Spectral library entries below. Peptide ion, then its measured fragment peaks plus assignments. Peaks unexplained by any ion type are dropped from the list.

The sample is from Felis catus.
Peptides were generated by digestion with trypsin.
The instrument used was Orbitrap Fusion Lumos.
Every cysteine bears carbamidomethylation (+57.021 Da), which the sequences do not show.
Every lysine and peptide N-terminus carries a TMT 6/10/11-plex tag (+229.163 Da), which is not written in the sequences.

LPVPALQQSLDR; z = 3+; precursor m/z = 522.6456
169.097 13 internal-PA
175.119 27 y_1
230.170 44 tag ion
290.147 13 y_2
343.255 54 b_1
440.310 10 b_2
490.260 13 y_4
511.382 16 a_3
539.376 100 b_3
600.311 9 y_5-H2O
601.297 11 y_5-NH3
618.321 44 y_5
707.466 76 b_5
729.353 13 y_6-NH3
746.380 50 y_6
820.548 21 b_6
859.463 25 y_7
930.502 24 y_8
Match confidence: 99%

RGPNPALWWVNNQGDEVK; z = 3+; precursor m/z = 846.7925
159.091 91 Imm-W
230.170 100 tag ion
376.275 70 y_1
411.743 72 b_6++
468.284 66 b_7++
475.345 27 y_2
561.325 73 b_8++
604.386 53 y_3
654.367 73 b_9++
760.922 30 b_11++
776.437 96 y_5
817.945 25 b_12++
887.467 24 y_6-NH3
907.568 44 a_7
935.561 49 b_7
1093.646 47 a_8
1121.641 54 b_8
1132.577 31 y_8
Match confidence: 99%

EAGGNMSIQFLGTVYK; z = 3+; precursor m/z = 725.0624
120.081 29 Imm-F
136.076 16 Imm-Y
230.170 54 tag ion
376.276 65 y_1
539.340 100 y_2
544.294 12 b_4
638.407 20 y_3
658.336 46 b_5
739.455 16 y_4
778.464 14 y_5-H2O
789.377 30 b_6
796.477 52 y_5
858.398 57 b_7-H2O
876.408 60 b_7
909.556 19 y_6
989.496 23 b_8
1056.626 12 y_7
1117.550 28 b_9
Match confidence: 99%

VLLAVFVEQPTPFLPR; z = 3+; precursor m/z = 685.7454
102.055 16 Imm-E
120.081 81 Imm-F
211.144 12 internal-LP
230.170 52 tag ion
329.239 33 b_1
385.254 12 y_3
442.322 18 b_2
555.405 17 b_3
626.444 91 b_4
629.378 37 y_5
725.513 100 b_5
827.477 97 y_7
872.581 67 b_6
1084.575 21 y_9
Match confidence: 99%